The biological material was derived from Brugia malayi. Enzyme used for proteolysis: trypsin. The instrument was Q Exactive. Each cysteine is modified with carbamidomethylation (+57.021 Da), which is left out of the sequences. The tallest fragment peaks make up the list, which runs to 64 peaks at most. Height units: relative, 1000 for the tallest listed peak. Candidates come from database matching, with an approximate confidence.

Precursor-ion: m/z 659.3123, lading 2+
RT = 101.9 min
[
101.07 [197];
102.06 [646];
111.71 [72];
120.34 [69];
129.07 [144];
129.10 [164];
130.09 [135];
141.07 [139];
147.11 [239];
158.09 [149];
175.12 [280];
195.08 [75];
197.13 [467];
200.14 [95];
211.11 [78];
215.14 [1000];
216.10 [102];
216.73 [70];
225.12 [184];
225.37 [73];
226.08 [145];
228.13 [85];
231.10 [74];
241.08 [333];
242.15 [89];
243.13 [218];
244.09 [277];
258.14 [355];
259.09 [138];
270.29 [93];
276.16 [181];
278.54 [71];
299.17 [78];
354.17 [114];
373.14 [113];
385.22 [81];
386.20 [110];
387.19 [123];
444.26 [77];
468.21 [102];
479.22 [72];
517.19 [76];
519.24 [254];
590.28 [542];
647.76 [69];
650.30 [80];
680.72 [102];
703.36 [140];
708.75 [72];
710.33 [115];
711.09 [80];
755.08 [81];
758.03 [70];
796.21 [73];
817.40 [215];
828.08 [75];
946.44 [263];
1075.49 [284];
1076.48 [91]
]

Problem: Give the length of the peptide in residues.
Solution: 11 amino acid residues.

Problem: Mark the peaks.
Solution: 147.11 = y1 +K, 276.16 = y2 +E, 519.24 = y4 +NE, 590.28 = y5 +A, 703.36 = y6 +I, 817.40 = y7 +N, 946.44 = y8 +E, 1075.49 = y9 +E, 243.13 = b2 +EL, 129.10 = y1-H2O, 130.09 = y1-NH3, 258.14 = y2-H2O, 387.19 = y3-H2O, 225.12 = b2-H2O, 354.17 = b3-H2O, 710.33 = b6-H2O, 102.06 = a1, 215.14 = a2, 200.14 = NI-CO internal, 216.10 = EN-CO internal, 226.08 = EN-H2O internal, 228.13 = NI internal, 231.10 = EE-CO internal, 241.08 = EE-H2O internal, 244.09 = EN internal, 259.09 = EE internal, 299.17 = NIA internal, 373.14 = EEN internal

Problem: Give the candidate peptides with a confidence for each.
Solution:
1. ELEENIANEEK (0.99)

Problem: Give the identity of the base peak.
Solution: The ion observed at m/z 215.14 is a2. It represents the first 2 residues (EL), charge 1+, minus CO.

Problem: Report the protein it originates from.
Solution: Myosin heavy chain (Q04009), residues 865 to 875; number of other genes with the same peptide: 1.

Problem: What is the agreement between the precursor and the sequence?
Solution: The m/z should be 659.3121 in theory, so the error is +0.3 ppm.